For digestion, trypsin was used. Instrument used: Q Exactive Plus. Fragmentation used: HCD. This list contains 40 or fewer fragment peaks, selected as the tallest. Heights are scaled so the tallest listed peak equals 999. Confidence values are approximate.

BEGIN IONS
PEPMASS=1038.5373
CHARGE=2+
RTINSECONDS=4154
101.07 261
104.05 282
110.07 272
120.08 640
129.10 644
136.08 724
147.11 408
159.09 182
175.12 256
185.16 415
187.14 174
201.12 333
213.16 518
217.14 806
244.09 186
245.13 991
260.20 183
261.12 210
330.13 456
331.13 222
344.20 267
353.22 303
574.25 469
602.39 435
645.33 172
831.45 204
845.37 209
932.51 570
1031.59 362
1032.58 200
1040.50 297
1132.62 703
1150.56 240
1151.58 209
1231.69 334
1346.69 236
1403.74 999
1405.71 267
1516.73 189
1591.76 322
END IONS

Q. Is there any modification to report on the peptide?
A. No reportable modification.

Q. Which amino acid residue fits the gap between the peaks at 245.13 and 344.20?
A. Spacing 99.07 -> valine (V), residue mass 99.07.

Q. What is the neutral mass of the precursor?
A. 2075.060 Da, where the mass equals 2 times (m/z − 1.00728).

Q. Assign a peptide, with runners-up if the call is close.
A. MLVDDVGDVTVTNDGATILK, fairly high, 90%

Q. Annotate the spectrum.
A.
m/z 147.11: y1
m/z 260.20: y2
m/z 602.39: y6
m/z 831.45: y8
m/z 932.51: y9
m/z 1132.62: y11
m/z 1231.69: y12
m/z 1403.74: y14
m/z 245.13: b2
m/z 344.20: b3
m/z 574.25: b5
m/z 845.37: b8
m/z 129.10: y1-H2O
m/z 217.14: a2
m/z 185.16: int. LV-CO
m/z 201.12: int. VT
m/z 213.16: int. LV
m/z 244.09: int. DGA
m/z 330.13: int. VDD
m/z 331.13: int. TND
m/z 104.05: imm. M